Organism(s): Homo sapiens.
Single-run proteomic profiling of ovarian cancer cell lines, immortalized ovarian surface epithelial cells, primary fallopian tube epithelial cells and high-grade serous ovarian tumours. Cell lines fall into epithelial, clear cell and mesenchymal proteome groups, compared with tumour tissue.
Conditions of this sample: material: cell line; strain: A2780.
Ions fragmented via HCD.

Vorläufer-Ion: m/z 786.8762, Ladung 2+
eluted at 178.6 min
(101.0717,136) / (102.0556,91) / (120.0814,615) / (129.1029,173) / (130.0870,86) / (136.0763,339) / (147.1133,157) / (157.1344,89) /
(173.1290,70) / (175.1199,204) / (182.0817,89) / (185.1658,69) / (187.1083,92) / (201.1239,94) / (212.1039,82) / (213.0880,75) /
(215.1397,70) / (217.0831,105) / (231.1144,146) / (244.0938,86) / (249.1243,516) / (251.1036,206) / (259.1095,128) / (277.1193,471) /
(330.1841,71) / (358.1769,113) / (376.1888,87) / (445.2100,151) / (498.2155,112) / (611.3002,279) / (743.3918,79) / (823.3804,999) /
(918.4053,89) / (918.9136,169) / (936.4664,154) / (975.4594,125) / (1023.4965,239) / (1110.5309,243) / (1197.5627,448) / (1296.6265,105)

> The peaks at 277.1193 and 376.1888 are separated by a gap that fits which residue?
The step is 99.0695; valine (V) has residue mass 99.0684 and matches it.

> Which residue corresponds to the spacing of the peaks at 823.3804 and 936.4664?
Here the gap is 113.0860, a match for leucine or isoleucine (L/I) with its residue mass of 113.0841.

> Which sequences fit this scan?
Q(deam)FVSSSLPDIC(cam)YR (almost certain, 99%)

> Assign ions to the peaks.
{"a1": 102.0556, "imm. F": 120.0814, "imm. Y": 136.0763, "int. SL-CO": 173.1290, "y1": 175.1199, "int. VS": 187.1083, "int. SL": 201.1239, "int. PD": 213.0880, "a2": 249.1243, "b2-H2O": 259.1095, "b2": 277.1193, "b3-H2O": 358.1769, "b3": 376.1888, "b4-H2O": 445.2100, "y3": 498.2155, "y4": 611.3002, "y6": 823.3804, "y7": 936.4664, "y8": 1023.4965, "y9": 1110.5309, "y10": 1197.5627, "y11": 1296.6265}

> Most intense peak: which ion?
The peak at m/z 823.3804 comes from y6, that is, the last 6 residues (PDICYR), charge 1+.

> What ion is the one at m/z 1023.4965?
The peak at m/z 1023.4965 is assigned to y8, which represents the last 8 residues (SLPDICYR), charge 1+.